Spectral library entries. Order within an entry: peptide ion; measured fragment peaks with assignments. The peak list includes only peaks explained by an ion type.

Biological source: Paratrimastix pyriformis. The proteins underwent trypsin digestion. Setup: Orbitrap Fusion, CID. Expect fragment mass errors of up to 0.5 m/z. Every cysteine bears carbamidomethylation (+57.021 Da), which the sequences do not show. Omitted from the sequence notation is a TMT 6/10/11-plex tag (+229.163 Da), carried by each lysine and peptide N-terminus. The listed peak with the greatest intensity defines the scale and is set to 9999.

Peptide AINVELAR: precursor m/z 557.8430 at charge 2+
(175.19 1626) y1
(229.25 713) y2-NH3
(246.25 201) y2
(273.27 725) a1
(301.29 1869) b1
(359.27 4497) y3
(360.26 271) y3 isotope
(386.37 415) a2
(414.35 1280) b2
(488.31 452) y4
(528.31 2372) b3
(529.31 221) b3 isotope
(549.11 2702) precursor-H2O(2+)
(587.52 612) y5
(599.43 458) a4
(627.47 2734) b4
(684.49 575) y6-NH3
(701.40 1892) y6
(702.39 122) y6 isotope
(728.46 724) a5
(756.46 9999) b5
(814.61 2690) y7
(841.52 209) a6
(869.60 3310) b6
(940.66 3569) b7
ID confidence: confident, 99%